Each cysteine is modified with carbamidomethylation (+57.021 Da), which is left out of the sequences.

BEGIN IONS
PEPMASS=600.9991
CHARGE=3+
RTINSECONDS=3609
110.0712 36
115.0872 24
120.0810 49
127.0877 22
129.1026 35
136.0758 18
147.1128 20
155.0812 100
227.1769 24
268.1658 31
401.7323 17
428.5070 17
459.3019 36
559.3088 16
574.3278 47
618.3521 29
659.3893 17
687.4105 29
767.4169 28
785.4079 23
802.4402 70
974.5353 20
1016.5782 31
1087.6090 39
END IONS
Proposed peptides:
* PGLPTTFATLDIDGVRK (very strong, 99%)
Calculated mass: 1799.9781 Da
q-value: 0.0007
Residues the ladder does not order: P1-G2, P4-F7, T9-L10, G14-R16
Fragment assignments: 120.0810 is Imm-F; 127.0877 is a2; 129.1026 is y1-H2O; 147.1128 is y1; 155.0812 is b2; 268.1658 is b3; 459.3019 is y4; 574.3278 is y5; 687.4105 is y6; 767.4169 is y14 2+; 785.4079 is b8; 802.4402 is y7; 1016.5782 is y9; 1087.6090 is y10

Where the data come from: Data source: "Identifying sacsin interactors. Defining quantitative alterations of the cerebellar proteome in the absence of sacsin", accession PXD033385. The study covers Homo sapiens and Mus musculus. Recorded for this sample: strain: C57BL/6; material: cerebellum; genotype: Sacs knockout; extract: whole tissue lysate (8 M urea); method: Orbitrap Exploris 480. Protease used: trypsin. For these spectra the fragmentation method was HCD.